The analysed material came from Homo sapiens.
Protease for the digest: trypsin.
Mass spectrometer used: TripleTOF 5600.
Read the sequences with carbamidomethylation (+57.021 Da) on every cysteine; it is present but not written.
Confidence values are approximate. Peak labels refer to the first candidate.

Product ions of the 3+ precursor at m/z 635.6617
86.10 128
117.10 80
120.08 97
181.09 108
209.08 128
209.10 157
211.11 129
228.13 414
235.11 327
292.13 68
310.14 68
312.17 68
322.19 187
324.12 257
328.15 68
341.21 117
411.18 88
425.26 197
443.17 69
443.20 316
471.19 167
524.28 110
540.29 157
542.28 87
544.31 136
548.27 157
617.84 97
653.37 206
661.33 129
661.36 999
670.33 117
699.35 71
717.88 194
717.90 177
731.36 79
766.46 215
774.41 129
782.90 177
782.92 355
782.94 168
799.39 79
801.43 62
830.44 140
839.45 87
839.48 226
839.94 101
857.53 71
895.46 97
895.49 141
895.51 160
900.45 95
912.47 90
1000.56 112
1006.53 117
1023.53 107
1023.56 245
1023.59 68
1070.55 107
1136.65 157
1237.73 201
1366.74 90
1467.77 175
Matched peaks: 322.19 [y2 +FR], 548.27 [y4 +PE], 544.31 [y10++], 617.84 [y11++ +F], 661.36 [y12++ +S], 717.90 [y13++ +I], 209.10 [b2 +[Gln->pyro-Glu]-QP], 324.12 [b3 +D], 471.19 [b4 +F], 900.45 [y8-NH3], 782.92 [y14-NH3++], 839.94 [y15-H2O++], 181.09 [a2], 443.20 [a4], 292.13 [int(SFG)], 86.10 [imm(L/I)], 120.08 [imm(F)]
Assignment: [Gln->pyro-Glu]-QPDFISFGLVGGRPEFR 0.90
Mods: cyclisation to pyroglutamate on the N-terminus | Intensity explained: 37% | Bond coverage: 8 of 16 | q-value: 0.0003 | Protein: Basement membrane-specific heparan sulfate proteoglycan core protein (HSPG2, P98160) | Observed mass: 1903.963 Da | Residues the ladder does not order: Q1-P2, G8-R13, P14-E15, F16-R17